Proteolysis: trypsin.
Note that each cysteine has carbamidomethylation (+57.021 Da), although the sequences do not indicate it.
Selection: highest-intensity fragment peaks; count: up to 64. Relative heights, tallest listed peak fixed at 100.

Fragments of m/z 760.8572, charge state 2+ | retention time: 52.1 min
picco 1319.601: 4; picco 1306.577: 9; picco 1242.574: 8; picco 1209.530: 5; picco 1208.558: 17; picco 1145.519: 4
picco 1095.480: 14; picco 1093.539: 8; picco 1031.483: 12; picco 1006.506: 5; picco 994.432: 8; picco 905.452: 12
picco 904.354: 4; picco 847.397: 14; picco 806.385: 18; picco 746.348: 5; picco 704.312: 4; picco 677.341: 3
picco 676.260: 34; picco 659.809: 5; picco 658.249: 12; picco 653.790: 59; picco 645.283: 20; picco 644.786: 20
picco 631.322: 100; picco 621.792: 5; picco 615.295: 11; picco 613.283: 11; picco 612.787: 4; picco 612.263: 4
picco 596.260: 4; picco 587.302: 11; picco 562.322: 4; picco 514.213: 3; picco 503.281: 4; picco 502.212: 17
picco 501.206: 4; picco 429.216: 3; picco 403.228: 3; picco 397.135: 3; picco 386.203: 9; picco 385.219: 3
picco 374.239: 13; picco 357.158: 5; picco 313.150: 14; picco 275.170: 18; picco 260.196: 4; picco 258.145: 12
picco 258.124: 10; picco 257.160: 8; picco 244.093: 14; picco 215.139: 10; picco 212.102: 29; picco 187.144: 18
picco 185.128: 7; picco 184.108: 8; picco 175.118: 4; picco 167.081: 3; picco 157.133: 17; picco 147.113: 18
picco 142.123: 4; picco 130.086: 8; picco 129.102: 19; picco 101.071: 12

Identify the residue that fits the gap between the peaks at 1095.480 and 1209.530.
The observed gap, 114.050, agrees with the residue mass of asparagine (N), 114.043.

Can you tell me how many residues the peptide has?
Number of residues: 13.

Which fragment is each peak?
imm Q (101.071), y1-H2O (129.102), y1-NH3 (130.086), y1 (147.113), internal PN-CO (184.108), a2 (187.144), internal PN (212.102), b2 (215.139), y2-H2O (257.160), y2-NH3 (258.145), y2 (275.170), internal TPN (313.150), internal PMQ (357.158), y3-H2O (385.219), y3-NH3 (386.203), y3 (403.228), y10-H2O 2+ (596.260), y11-CH4SO 2+ (621.792), y5 (631.322), y11-H2O 2+ (644.786), y11-NH3 2+ (645.283), y11 2+ (653.790), internal PNTM[Oxidation]TD (676.260), y12 2+ (704.312), y6 (746.348), y7 (847.397), y8 (994.432), y9-CH4SO (1031.483), y9 (1095.480), y10-CH4SO (1145.519), y10 (1209.530), y11-CH4SO (1242.574), y11 (1306.577)

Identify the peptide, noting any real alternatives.
LTPNTM[Oxidation]TDPMQQK, 99%

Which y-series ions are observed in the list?
y1, y2, y3, y5, y6, y7, y8, y9, y10, y11 and y12.

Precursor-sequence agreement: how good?
With a calculated m/z of 760.8578, the error comes to -0.8 ppm.